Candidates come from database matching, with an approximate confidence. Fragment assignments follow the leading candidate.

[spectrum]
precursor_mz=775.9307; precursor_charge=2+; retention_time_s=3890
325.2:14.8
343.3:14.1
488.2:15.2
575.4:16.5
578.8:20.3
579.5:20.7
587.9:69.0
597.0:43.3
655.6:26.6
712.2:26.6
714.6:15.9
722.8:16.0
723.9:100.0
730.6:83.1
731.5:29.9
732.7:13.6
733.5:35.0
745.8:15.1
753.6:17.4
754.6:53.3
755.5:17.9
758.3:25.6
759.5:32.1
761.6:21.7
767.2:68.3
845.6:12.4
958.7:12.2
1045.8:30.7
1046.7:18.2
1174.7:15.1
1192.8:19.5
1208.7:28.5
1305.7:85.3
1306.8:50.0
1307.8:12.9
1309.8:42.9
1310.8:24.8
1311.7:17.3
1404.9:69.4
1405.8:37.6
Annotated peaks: 730.6 [y(6)] | 845.6 [y(7) +D] | 958.7 [y(8) +L] | 1045.8 [y(9) +S] | 1208.7 [y(10) +Y] | 1309.8 [y(11) +T] | 655.6 [y(11)++] | 712.2 [y(12)++ +L] | 343.3 [b(3) +[+57.0215]-ALT] | 1192.8 [b(10)] | 597.0 [b(10)++] | 1305.7 [b(11) +I] | 1404.9 [b(12) +V] | 325.2 [b(3)-H2O] | 488.2 [b(4)-H2O] | 575.4 [b(5)-H2O] | 1174.7 [b(10)-H2O] | 767.2 [precursor-H2O++] | 731.5 [y(6) M+1] | 1046.7 [y(9) M+1] | 1306.8 [b(11) M+1] | 1310.8 [y(11) M+1] | 1405.8 [b(12) M+1]
Interpretation: [+57.0215]-ALTYSLDRQSIVK (confidence 70%) / anything else (confidence 30%)
Precursor neutral mass: 1549.847 Da

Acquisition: Organism of origin: Bacillus subtilis subsp. subtilis str. 168. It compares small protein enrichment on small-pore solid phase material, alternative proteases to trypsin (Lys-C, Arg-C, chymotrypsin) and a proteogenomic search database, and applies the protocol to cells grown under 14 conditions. Sample details: strain: 168 trp+; material: cells; extract: Lys-C digest; method: LTQ Orbitrap Elite, CID. Enzyme used for proteolysis: trypsin. Spectra were acquired by CID fragmentation. Fragment m/z values are accurate only to about 0.5.